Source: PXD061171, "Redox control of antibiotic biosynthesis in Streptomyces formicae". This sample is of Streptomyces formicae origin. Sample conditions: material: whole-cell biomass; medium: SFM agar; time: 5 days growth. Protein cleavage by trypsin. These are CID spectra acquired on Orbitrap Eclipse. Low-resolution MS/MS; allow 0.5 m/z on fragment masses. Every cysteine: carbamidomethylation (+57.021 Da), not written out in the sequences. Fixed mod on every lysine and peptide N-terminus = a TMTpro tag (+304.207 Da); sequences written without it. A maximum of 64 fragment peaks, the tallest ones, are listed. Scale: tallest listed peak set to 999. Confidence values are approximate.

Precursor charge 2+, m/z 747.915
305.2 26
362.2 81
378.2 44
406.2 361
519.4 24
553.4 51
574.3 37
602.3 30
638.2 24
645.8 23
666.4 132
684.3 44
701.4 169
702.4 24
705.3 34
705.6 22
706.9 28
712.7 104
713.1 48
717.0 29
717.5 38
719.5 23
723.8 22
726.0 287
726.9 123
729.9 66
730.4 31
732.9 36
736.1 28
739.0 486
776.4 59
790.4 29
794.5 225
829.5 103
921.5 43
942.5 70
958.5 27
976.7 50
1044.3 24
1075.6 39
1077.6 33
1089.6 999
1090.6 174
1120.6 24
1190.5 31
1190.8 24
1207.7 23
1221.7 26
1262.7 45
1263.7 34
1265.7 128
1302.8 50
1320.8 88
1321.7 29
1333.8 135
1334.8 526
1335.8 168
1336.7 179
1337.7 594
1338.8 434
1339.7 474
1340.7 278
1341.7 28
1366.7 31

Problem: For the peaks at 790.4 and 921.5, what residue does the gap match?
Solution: Here the gap is 131.1, a match for methionine (M) with its residue mass of 131.0.

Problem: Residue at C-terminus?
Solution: That is arginine (R).

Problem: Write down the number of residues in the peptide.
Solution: Peptide length = 12 residues.

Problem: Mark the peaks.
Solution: 519.4 y5, 719.5 y7, 790.4 y8, 921.5 y9, 1089.6 y11, 406.2 b1, 574.3 b3, 705.3 b4, 776.4 b5, 976.7 b7, 1077.6 b8, 1221.7 b10, 1320.8 b11, 701.4 y7-H2O, 958.5 b7-H2O, 1302.8 b11-H2O, 378.2 a1, 739.0 precursor-H2O^2, 1090.6 y11 isotope, 1321.7 b11 isotope

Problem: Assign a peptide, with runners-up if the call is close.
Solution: TPAMASITGSVR [very strong]

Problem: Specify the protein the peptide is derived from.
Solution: 4-aminobutyraldehyde dehydrogenase (KY5_5811, A0A291QGJ3), residues 221 to 232.

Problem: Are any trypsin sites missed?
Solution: Count: 0.

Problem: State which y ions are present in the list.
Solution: y5, y7, y8, y9 and y11.

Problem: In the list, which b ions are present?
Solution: b1, b3, b4, b5, b7, b8, b10 and b11.